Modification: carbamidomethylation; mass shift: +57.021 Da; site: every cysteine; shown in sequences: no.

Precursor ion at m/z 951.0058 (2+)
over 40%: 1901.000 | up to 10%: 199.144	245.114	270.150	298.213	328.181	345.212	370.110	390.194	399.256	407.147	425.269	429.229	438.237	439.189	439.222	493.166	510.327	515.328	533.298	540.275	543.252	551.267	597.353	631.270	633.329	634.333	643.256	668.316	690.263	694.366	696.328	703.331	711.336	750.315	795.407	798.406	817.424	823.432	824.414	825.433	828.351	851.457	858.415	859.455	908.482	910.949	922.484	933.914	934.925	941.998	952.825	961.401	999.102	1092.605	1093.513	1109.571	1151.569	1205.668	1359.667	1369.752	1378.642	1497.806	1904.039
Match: KEFQYLVAVLSYDPTK, probability 90%
PTMs: none; Theoretical neutral mass: 1899.9982 Da; Backbone bonds with an ion: 6 of 15; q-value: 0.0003; Precursor neutral mass: 1899.997 Da; Order not shown by the fragments: K1-Y5, L10-D13, P14-K16
Assignments: y3 at 345.212, y7 at 823.432, y8 at 922.484, y10 at 1092.605, y11 at 1205.668, b5 at 696.328, b7 at 908.482, y3-17 at 328.181, precursor-18^2 at 941.998, precursor at 1901.000

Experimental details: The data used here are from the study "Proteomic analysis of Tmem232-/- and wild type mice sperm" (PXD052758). Sample: Mus musculus. Experimental condition: material: sperm from caudal epididymis; time: 8 weeks old; multiplexed genotypes: Tmem232 knockout and wild type. The digestion used trypsin. Measurements were performed with timsTOF Pro as the instrument. These are deconvoluted peaks, so an ion of higher charge, the precursor included, can appear at its 1+ m/z.